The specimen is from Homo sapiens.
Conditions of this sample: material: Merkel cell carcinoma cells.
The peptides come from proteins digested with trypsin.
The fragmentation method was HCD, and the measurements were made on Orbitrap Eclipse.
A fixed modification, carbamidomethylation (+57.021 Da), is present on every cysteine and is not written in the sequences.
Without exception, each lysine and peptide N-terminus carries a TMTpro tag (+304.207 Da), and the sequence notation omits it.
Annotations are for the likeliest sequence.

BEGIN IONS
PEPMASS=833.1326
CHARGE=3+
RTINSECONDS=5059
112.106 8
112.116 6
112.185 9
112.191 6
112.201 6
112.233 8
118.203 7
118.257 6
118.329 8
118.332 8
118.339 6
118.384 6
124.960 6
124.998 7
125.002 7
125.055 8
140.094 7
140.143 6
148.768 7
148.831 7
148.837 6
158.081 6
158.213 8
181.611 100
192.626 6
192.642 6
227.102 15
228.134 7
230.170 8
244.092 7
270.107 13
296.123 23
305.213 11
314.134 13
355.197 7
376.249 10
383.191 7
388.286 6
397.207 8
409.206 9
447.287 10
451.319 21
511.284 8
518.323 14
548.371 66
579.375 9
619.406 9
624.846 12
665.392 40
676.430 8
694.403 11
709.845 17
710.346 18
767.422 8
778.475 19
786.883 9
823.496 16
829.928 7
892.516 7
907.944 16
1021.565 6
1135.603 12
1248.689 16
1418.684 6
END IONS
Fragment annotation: 296.123: internal PES-H2O, 305.213: cleaved tag, 314.134: internal PES, 376.249: b1, 447.287: b2, 451.319: y1, 518.323: b3, 548.371: y2, 619.406: y3, 665.392: b4, 676.430: y4, 778.475: b5, 823.496: y5, 892.516: b6, 1021.565: b7, 1135.603: b8, 1248.689: b9
Likeliest peptide: AAAFLNENLPESIFGAPK
Estimated probability: 99%
Competing matches: none found
Elemental formula: C103[13C]14H183N23[15N]4O32
Precursor mass error: -4.6 ppm
Backbone bonds with an ion: 14 of 17
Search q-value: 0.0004
Species: Homo sapiens
Measured neutral mass: 2496.376 Da
Stretches of unproven order: P10-I13